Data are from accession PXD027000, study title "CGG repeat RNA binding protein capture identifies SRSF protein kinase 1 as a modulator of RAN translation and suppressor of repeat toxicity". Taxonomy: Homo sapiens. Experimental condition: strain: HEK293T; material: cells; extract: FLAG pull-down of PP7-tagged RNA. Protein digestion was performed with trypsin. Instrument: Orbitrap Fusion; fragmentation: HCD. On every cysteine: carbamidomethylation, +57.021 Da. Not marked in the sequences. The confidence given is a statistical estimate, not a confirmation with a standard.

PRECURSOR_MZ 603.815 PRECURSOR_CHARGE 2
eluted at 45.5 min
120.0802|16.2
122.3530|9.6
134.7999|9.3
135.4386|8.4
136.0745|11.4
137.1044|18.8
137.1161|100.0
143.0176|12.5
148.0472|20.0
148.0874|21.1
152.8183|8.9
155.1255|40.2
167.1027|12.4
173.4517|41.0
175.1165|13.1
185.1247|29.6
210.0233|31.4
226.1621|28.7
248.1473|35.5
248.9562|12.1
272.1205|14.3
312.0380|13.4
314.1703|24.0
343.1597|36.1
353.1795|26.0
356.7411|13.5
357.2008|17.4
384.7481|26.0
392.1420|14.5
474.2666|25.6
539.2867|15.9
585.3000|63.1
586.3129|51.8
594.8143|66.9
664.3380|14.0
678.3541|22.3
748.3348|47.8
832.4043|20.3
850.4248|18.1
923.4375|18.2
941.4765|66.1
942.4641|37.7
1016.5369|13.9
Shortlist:
* EK[+8.0142]GK[+8.0142]FEDMAK[+8.0142]	0.99
Mods: a heavy SILAC label on K2, a heavy SILAC label on K4 and a heavy SILAC label on K10
Molecular formula: C33[13C]18H83N7[15N]6O17S
Calculated mass: 1205.6177 Da
Intensity explained: 31%
Bonds covered: 5 of 9
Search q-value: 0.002
Observed mass: 1205.615 Da
Order not shown by the fragments: K2-K4, F5-D7
Marked peaks:
m/z 120.0802: imm. F
m/z 137.1161: y1-H2O
m/z 155.1255: y1
m/z 226.1621: y2
m/z 248.1473: b2-H2O
m/z 357.2008: y3
m/z 392.1420: int FED
m/z 539.2867: y9^2
m/z 748.3348: y6
m/z 832.4043: b7-H2O
m/z 850.4248: b7